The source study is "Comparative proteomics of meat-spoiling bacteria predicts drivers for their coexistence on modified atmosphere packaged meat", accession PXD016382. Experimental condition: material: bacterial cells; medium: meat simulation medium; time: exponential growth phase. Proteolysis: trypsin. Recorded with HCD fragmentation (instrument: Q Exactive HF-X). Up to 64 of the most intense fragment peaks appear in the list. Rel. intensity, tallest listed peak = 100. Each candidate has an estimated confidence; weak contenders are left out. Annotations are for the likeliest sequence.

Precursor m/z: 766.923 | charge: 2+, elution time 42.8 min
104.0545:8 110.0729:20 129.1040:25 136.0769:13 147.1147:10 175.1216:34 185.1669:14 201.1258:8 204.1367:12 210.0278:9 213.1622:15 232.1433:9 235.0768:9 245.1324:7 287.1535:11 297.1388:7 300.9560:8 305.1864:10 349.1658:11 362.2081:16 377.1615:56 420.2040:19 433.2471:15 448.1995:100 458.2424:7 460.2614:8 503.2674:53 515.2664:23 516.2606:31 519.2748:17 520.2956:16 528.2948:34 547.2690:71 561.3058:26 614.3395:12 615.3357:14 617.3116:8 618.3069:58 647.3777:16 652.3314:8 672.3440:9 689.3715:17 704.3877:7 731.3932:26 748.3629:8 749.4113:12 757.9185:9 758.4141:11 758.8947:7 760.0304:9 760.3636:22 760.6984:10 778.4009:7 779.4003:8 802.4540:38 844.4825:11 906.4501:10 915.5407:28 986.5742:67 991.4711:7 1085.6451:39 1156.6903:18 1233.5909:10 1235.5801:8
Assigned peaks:
- y1 +K, 147.1147
- y2 +G, 204.1367
- y3 +T, 305.1864
- y4 +G, 362.2081
- y5 +A, 433.2471
- y7 +GA, 561.3058
- y8 +Q, 689.3715
- y9 +I, 802.4540
- y10 +I, 915.5407
- y11 +A, 986.5742
- y12 +V, 1085.6451
- y13 +A, 1156.6903
- y14^2 +H, 647.3777
- b3 +[Gln->pyro-Glu]-QQH, 377.1615
- b4 +A, 448.1995
- b5 +V, 547.2690
- b6 +A, 618.3069
- b7 +I, 731.3932
- b8 +I, 844.4825
- y1-H2O, 129.1040
- y8-NH3, 672.3440
- a3, 349.1658
- a4, 420.2040
- a5, 519.2748
- parent-H2O^2, 757.9185
- parent-NH3^2, 758.4141
- imm(H), 110.0729
Top hit: [Gln->pyro-Glu]-QQHAVAIIQGAAGTGK
P(correct): 99%
Modified residues: cyclisation to pyroglutamate on the N-terminus
Calculated mass: 1531.8107 Da
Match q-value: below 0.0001